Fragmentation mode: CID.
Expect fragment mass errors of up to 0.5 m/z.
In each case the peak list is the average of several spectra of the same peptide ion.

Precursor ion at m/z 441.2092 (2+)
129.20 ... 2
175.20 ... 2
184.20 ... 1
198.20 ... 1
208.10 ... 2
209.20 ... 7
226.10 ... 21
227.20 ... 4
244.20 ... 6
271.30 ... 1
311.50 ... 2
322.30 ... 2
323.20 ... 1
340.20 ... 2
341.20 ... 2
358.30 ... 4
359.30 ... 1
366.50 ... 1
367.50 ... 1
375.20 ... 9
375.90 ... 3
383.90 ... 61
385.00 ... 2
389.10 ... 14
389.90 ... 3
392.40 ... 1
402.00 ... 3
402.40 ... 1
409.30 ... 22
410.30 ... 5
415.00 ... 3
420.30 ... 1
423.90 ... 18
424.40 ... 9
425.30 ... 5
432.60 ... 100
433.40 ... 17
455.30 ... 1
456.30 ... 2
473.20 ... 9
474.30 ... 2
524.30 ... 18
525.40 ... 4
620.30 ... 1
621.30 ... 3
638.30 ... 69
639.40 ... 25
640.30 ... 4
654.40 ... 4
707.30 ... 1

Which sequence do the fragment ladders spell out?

A precursor at m/z 441.2092 with charge 2+ means a neutral mass of 880.404 Da.

y ladder from the C-terminus, baseline water + proton = 19.018:
y1 175.20: +156.18 = R
y2 322.30: +147.10 = F
y3 409.30: +87.00 = S
y4 524.30: +115.00 = D
y5 638.30: +114.00 = N
Last y ion to whole peptide (MH+): 243.11 = a gap consistent with D + K/Q, or E + N, or G + W, or R + S

b series | from N-terminus | start H+ (1.007):
b2 244.20: +243.19 = a gap consistent with D + K/Q, or E + N, or G + W, or R + S
b3 358.30: +114.10 = N
b4 473.20: +114.90 = D
Last b ion to whole peptide (MH+, less water): 390.20 = residues not identified by this step

Together the steps give [243.19]NDSFR, with each open stretch written as its mass.

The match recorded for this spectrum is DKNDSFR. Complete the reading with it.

- DK: calculated 243.122, observed 243.19
The whole peptide comes to 880.404 Da, against 880.404 measured.

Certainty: high
Ions assigned: 175.20 = y1; 226.10 = b2-H2O; 244.20 = b2; 322.30 = y2; 358.30 = b3; 383.90 = y6^2; 409.30 = y3; 410.30 = y3 iso1; 432.60 = prec-H2O^2; 473.20 = b4; 474.30 = b4 iso1; 524.30 = y4; 525.40 = y4 iso1; 621.30 = y5-NH3; 638.30 = y5; 639.40 = y5 iso1